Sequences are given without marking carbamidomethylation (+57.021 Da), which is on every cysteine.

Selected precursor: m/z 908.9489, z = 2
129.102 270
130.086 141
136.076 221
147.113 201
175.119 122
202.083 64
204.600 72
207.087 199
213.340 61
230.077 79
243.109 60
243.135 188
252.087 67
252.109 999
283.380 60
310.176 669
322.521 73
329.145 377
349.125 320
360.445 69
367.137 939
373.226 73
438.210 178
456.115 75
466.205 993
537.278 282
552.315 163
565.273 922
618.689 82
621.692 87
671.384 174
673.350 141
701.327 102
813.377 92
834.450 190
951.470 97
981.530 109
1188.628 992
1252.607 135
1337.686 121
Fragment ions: y1 +K at 147.113, y2 +Y at 310.176, b2 +HN at 252.109, b3 +D at 367.137, b4 +V at 466.205, b5 +V at 565.273, y1-H2O at 129.102, y1-NH3 at 130.086, y11-CH4SO at 1188.628, b3-H2O at 349.125, a4 at 438.210, a5 at 537.278, int(ND-CO) at 202.083, int(ND) at 230.077, int(LE) at 243.135, int(NDV) at 329.145, imm Y at 136.076
Candidate sequences:
* HNDVVPTM(ox)AQGVLEYK (fairly high)
Elemental formula: C79H125N21O26S
Calculated monoisotopic mass: 1815.8825 Da
Precursor mass error: +0.4 ppm
Intensity explained: 76%
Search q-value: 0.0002
Precursor neutral mass: 1815.883 Da

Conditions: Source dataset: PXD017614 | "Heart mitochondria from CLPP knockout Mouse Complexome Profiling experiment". The sample comes from Mus musculus. Experimental condition: material: heart mitochondria; extract: digitonin, BN-PAGE gel slices. Digestion was done with trypsin. Spectra from Q Exactive. The peak lists were processed by MaxQuant, which moves fragments of known charge to their 1+ m/z.